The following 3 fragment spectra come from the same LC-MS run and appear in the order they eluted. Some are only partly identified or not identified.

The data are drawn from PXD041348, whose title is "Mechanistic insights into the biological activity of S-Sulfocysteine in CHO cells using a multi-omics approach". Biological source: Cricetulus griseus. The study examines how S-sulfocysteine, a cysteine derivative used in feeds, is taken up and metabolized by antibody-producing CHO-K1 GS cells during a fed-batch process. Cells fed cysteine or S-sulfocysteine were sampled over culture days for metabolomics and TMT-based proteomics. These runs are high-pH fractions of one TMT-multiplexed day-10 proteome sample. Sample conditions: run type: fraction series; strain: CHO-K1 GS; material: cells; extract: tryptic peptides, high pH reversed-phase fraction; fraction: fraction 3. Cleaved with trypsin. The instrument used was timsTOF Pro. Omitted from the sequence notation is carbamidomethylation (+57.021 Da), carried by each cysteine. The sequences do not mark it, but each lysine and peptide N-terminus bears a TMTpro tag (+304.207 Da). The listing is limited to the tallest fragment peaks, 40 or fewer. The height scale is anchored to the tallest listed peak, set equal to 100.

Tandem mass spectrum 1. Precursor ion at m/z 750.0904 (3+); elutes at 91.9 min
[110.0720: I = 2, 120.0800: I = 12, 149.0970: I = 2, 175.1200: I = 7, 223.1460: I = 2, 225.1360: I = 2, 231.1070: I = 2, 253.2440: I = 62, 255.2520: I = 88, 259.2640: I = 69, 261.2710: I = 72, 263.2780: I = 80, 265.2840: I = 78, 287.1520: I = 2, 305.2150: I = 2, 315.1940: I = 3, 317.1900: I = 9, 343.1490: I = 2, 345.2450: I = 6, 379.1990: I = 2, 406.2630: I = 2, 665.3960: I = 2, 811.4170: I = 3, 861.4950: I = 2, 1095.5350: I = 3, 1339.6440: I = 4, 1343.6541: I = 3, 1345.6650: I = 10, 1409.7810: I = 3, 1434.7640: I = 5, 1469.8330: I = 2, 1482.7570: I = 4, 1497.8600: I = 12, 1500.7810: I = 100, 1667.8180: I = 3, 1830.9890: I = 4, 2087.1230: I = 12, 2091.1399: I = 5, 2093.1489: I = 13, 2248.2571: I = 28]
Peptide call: LWAEDSTEKEK
Confidence in the match: tentative
Explained peaks: intact tag 305.2150, y6^2 665.3960, y10 1830.9890, precursor 2248.2571

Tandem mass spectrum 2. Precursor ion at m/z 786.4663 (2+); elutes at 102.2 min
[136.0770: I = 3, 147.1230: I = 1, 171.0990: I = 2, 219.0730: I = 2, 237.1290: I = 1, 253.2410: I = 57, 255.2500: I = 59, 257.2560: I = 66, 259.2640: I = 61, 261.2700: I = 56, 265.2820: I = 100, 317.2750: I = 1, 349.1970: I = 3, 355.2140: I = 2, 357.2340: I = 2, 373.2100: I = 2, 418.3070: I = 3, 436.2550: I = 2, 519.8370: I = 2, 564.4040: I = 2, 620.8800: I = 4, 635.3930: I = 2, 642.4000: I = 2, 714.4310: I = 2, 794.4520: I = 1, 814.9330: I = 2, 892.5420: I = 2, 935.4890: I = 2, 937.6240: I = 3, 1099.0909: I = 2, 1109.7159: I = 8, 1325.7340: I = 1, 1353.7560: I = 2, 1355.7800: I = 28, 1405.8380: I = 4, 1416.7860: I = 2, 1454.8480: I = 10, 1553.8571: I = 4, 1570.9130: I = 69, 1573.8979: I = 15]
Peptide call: KTVTAMDVV
Confidence in the match: good
Calculated monoisotopic mass: 1570.9250 Da | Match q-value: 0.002
Explained peaks: b4^2 519.8370, b6^2 620.8800, b3 937.6240, b5 1109.7159, b7 1355.7800, b8 1454.8480

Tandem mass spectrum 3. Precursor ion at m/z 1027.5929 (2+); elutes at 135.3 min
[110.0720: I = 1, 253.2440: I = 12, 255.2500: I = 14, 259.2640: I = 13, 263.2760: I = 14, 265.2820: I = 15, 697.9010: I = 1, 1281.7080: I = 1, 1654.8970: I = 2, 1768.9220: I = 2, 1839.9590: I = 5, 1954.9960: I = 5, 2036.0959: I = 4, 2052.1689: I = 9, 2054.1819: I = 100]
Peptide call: LLANANLEEVTMK
Confidence in the match: tentative
Explained peaks: precursor 2054.1819